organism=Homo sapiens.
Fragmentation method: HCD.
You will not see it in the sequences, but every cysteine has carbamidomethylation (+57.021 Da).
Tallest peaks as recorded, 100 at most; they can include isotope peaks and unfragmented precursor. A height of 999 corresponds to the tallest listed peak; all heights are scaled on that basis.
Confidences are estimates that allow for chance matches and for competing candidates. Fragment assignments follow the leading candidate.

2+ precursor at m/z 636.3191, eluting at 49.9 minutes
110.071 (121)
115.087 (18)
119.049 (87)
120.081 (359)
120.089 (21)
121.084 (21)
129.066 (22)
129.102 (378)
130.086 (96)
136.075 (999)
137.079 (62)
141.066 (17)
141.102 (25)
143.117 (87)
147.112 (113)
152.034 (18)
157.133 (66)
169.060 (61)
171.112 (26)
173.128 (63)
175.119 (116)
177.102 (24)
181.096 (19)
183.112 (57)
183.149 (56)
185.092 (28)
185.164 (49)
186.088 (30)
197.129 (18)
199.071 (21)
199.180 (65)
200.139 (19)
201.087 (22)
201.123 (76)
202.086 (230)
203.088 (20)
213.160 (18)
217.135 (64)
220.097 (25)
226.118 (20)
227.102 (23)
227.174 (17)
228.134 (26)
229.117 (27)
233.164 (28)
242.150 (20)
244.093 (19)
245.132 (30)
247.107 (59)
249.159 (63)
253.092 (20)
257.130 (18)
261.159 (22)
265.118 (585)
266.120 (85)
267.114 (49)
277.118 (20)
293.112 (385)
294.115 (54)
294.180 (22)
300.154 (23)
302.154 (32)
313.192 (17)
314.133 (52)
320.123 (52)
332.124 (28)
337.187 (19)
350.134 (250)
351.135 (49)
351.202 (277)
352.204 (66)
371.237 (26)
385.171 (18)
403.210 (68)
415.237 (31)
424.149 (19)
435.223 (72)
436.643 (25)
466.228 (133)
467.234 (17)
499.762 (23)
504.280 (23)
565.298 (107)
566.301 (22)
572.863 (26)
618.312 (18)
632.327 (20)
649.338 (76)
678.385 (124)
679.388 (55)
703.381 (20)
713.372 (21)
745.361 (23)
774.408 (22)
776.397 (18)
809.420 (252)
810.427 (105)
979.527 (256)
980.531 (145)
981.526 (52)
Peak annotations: {"147.112": "y1 +K", "294.180": "y2 +F", "351.202": "y3 +G", "466.228": "y4 +D", "565.298": "y5 +V", "678.385": "y6 +L", "809.420": "y7 +M", "979.527": "y9 +GI", "293.112": "b2 +YE", "350.134": "b3 +G", "129.102": "y1-H2O", "130.086": "y1-NH3", "332.124": "b3-H2O", "265.118": "a2", "143.117": "internal GI-CO", "171.112": "internal GI", "185.164": "internal LV-CO", "213.160": "internal LV", "217.135": "internal IM-CO", "245.132": "internal IM", "300.154": "internal EGI", "302.154": "internal GIM", "320.123": "internal DGF", "415.237": "internal GIML", "120.081": "immonium F", "136.075": "immonium Y", "121.084": "immonium F isotope", "137.079": "immonium Y isotope", "266.120": "a2 isotope", "294.115": "b2 isotope", "351.135": "b3 isotope", "352.204": "y3 isotope", "467.234": "y4 isotope", "566.301": "y5 isotope", "679.388": "y6 isotope", "810.427": "y7 isotope", "980.531": "y9 isotope"}
What it could be:
* YEGIMLVDGFK: very high, 99%
From protein: Leucine--tRNA ligase, cytoplasmic (LARS1, Q9P2J5)
Protein positions: 473-483
Protein's organism: Homo sapiens
Neutral mass: 1270.624 Da
Order not shown by the fragments: Y1-E2